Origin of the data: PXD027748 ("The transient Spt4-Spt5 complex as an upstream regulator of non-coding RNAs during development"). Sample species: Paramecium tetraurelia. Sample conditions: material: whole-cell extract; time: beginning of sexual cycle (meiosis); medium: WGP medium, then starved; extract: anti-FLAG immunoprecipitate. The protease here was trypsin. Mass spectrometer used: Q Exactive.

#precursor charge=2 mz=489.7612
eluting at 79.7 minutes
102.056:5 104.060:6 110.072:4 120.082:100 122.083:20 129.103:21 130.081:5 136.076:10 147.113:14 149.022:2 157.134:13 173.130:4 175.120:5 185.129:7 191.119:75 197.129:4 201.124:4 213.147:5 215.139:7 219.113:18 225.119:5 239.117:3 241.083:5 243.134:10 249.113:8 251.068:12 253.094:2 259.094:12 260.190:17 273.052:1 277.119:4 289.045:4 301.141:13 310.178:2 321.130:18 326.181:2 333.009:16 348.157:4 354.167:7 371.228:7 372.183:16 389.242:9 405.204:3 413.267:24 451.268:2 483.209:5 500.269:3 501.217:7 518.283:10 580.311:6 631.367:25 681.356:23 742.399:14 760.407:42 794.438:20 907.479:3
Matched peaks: immonium E at 102.056, immonium F at 120.082, y(1)-H2O at 129.103, y(1) at 147.113, a(2) at 191.119, internal EL-CO at 215.139, b(2) at 219.113, internal EE-H2O at 241.083, internal EL at 243.134, internal EE at 259.094, internal FE at 277.119, b(3) at 348.157, y(3)-H2O at 371.228, y(3) at 389.242, y(4)-H2O at 500.269, internal ELEE at 501.217, y(4) at 518.283, y(5) at 631.367, y(6)-H2O at 742.399, y(6) at 760.407, y(7) at 907.479
Leading candidate: AFELEELK
P(correct): 50%
Could also be: AFEIEELK - 50%
Observed mass: 977.508 Da